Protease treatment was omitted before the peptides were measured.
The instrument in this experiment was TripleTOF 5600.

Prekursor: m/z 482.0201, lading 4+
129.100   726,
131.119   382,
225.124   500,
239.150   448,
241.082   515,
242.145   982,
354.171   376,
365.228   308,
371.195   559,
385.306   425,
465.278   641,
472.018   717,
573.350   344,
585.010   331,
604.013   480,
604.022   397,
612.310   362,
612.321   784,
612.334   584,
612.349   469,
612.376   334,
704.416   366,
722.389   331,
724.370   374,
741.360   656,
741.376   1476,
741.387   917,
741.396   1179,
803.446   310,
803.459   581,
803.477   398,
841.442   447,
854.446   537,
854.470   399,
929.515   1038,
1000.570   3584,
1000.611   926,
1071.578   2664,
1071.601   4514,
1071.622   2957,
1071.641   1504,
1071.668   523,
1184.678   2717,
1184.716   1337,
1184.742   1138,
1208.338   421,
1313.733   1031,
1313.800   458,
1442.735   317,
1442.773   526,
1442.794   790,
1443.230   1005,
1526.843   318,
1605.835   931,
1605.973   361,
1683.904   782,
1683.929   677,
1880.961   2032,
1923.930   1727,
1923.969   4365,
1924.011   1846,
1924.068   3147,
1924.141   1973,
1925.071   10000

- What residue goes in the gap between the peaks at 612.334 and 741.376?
  Taking the difference yields 129.042, in agreement with glutamate (E), residue mass 129.043.

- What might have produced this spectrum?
  #1 IQLQEELAAAERAKRQA, secure

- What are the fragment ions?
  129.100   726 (?),
131.119   382 (?),
225.124   500 (b2-NH3),
239.150   448 (?),
241.082   515 (?),
242.145   982 (?),
354.171   376 (?),
365.228   308 (y6(2+)),
371.195   559 (LQE internal),
385.306   425 (?),
465.278   641 (b4-H2O),
472.018   717 (?),
573.350   344 (y5),
585.010   331 (?),
604.013   480 (?),
604.022   397 (?),
612.310   362 (?),
612.321   784 (?),
612.334   584 (b5),
612.349   469 (?),
612.376   334 (?),
704.416   366 (?),
722.389   331 (?),
724.370   374 (?),
741.360   656 (?),
741.376   1476 (b6),
741.387   917 (?),
741.396   1179 (?),
803.446   310 (?),
803.459   581 (?),
803.477   398 (?),
841.442   447 (?),
854.446   537 (?),
854.470   399 (b7),
929.515   1038 (y8),
1000.570   3584 (y9),
1000.611   926 (?),
1071.578   2664 (?),
1071.601   4514 (y10),
1071.622   2957 (?),
1071.641   1504 (?),
1071.668   523 (?),
1184.678   2717 (y11),
1184.716   1337 (?),
1184.742   1138 (?),
1208.338   421 (?),
1313.733   1031 (y12),
1313.800   458 (?),
1442.735   317 (?),
1442.773   526 (y13),
1442.794   790 (?),
1443.230   1005 (?),
1526.843   318 (?),
1605.835   931 (?),
1605.973   361 (?),
1683.904   782 (y15),
1683.929   677 (?),
1880.961   2032 (?),
1923.930   1727 (?),
1923.969   4365 (?),
1924.011   1846 (?),
1924.068   3147 (?),
1924.141   1973 (?),
1925.071   10000 (?)

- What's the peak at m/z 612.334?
  m/z 612.334 corresponds to b5, i.e. the first 5 residues (IQLQE), charge 1+.

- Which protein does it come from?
  Myosin-9 (MYH9, P35579), residues 1683 to 1699.

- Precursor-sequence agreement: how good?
  The m/z should be 482.0195 in theory, so the error is +1.2 ppm.